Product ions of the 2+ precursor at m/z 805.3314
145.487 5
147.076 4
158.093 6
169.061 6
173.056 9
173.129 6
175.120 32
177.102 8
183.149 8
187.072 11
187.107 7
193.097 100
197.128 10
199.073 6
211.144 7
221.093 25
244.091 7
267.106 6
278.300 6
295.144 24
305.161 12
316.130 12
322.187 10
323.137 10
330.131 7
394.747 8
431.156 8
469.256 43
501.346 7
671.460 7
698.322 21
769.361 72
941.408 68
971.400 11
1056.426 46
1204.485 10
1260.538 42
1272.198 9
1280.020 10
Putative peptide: GYEGFDGDANDFFR
ID confidence: 99%
Formula: C72H92N18O25
Precursor mass error: +0.1 ppm
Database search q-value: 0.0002
Source protein: Dolichyl-phosphate-mannose--protein mannosyltransferase (MMYC01_206381, A0A175W0P5)
Position in protein: 435-448
Protein's organism: Madurella mycetomatis
Observed mass: 1608.648 Da
Peptide ends: one end was not made by the enzyme
Order taken from the database: G1-Y2, G4-F5, G7-D8, N10-D11
Ion assignments: 158.093 (y1-NH3), 169.061 (int. EG-H2O), 173.056 (int. DG), 175.120 (y1), 187.072 (int. EG), 193.097 (a2), 221.093 (b2), 244.091 (int. GDA), 295.144 (int. FF), 305.161 (y2-NH3), 322.187 (y2), 469.256 (y3), 698.322 (y5), 769.361 (y6), 941.408 (y8), 1056.426 (y9), 1260.538 (y11)

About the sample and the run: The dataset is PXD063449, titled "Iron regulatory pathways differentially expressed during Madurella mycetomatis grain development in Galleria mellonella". Sample organism: Madurella mycetomatis. Sample details: strain: MM55; material: mycelia; treatment: iron limitation; time: 7 days; medium: iron-deplete yeast nitrogen base with glucose and glutamine, pH 6.5; extract: SDS lysate, FASP tryptic digest. The enzyme used for digestion was trypsin. Run on Q Exactive, fragmented with HCD.